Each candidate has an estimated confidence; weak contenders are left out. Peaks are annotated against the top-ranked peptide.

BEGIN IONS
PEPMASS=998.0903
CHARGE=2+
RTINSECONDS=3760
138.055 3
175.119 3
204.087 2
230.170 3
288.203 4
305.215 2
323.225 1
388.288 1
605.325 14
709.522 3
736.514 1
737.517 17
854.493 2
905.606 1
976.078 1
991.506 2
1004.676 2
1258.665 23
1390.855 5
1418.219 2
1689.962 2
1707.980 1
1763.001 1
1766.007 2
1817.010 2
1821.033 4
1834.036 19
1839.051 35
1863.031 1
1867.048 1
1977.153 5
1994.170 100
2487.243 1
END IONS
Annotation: 1258.665 y12, 737.517 b1, 605.325 y5, 1390.855 b8, 288.203 y2, 175.119 y1, 709.522 a1, 991.506 y9, 1689.962 b11-H2O, 305.215 cleaved tag, 1004.676 b4, 854.493 b11 2+, 1707.980 b11, 905.606 b3
Potential peptides:
  (+304.21)-K(+304.21)PAVSIADSTELR (confidence 99%)
Monoisotopic mass: 1994.1657 Da | Precursor mass error: +0.2 ppm | Explained intensity: 30% | Bond coverage: 6 of 12 | Precursor neutral mass: 1994.166 Da

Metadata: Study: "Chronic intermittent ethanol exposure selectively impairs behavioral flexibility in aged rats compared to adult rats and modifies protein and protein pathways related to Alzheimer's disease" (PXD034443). Species sampled: Rattus norvegicus. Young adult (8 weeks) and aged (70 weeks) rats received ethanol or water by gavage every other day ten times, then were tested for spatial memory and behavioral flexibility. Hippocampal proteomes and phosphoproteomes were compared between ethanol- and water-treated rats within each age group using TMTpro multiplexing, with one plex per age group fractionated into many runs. Conditions of this sample: material: hippocampus; time: young adult (8 weeks old at start); tmt mix: ethanol gavage and water gavage rats; fraction: 7. Digestion protease: trypsin. The instrument was Q Exactive HF.